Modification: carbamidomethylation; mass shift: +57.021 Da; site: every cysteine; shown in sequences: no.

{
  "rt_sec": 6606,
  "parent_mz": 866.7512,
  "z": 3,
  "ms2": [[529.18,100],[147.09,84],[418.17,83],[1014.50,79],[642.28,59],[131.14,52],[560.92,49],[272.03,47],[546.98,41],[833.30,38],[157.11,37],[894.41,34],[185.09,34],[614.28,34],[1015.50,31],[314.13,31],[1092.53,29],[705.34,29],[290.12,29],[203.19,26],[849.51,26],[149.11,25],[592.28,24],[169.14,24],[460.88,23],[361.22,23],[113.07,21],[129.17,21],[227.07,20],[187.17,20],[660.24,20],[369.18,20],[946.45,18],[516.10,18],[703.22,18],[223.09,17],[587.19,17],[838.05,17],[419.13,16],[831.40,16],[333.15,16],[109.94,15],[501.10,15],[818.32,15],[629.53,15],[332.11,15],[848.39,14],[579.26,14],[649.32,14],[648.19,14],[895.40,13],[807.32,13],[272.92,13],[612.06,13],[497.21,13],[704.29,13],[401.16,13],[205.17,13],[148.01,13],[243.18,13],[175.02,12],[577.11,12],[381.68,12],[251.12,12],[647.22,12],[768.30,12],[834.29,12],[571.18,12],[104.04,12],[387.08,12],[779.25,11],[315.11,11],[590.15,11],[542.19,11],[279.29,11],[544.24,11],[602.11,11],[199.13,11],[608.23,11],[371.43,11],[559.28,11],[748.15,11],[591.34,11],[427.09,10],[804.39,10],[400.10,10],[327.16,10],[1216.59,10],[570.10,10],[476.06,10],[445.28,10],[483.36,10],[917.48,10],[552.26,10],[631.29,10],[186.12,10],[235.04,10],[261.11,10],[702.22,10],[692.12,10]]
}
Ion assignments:
147.09	y_1
418.17	y_4
642.28	y_6-18
131.14	a_2
560.92	y_10^2
272.03	b_3-18
894.41	y_8
290.12	b_3
361.22	b_4
660.24	y_6
419.13	y_4 isotope
831.40	y_16^2
333.15	a_4
895.40	y_8 isotope
807.32	y_7
401.16	y_4-17
104.04	M immonium
Rank 1: GTMAPSFSSAAGQLATPESFIEPSSK
Estimated probability: 0.99
Other contenders: n/a
Modifications: none
Molecular formula: C113H176N28O40S
Theoretical neutral mass: 2597.2319 Da
Share of listed intensity explained: 28%
Backbone bonds with an ion: 9 of 25
Protein's organism: Mus musculus
Order not fixed by the main ion series: G1-M3, P5-A10, A11-T16, P17-E18, I21-E22, P23-S25

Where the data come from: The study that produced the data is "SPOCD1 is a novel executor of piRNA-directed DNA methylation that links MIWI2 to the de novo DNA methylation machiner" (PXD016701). Material from Mus musculus was analysed. The sample: material: foetal testis; time: embryonic day 16.5; genotype: wild type; treatment: benzonase; extract: anti-HA immunoprecipitation. The protease here was trypsin. The instrument was Orbitrap Fusion Lumos, and the fragmentation method was HCD. Expect fragment mass errors of up to 0.5 m/z.